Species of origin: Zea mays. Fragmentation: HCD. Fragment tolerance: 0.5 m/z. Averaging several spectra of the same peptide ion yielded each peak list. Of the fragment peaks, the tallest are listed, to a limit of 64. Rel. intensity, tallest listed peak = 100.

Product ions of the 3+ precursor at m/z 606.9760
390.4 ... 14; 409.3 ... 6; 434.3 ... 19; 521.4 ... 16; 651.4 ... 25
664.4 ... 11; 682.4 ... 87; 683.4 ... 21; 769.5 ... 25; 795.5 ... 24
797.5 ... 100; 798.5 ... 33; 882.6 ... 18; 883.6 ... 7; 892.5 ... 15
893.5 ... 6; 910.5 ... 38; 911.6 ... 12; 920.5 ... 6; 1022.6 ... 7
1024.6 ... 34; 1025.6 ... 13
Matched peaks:
434.3	y4
682.4	y6 +FT
795.5	y7 +I
1022.6	y9 +IN
521.4	b4
797.5	b6 +EF
910.5	b7 +I
1024.6	b8 +N
664.4	y6-H2O
769.5	a6
882.6	a7
390.4	b3-H2O or b6-H2O++
892.5	y8-NH3 or b7-H2O
683.4	y6 isotope
798.5	b6 isotope
911.6	b7 isotope
1025.6	b8 isotope
Best match: RHNLEFINIFTDDGK
Confidence: highly likely
Modified residues: none
Chemical formula: C81H123N23O25
Explained intensity: 91%
Bond coverage: 6 of 14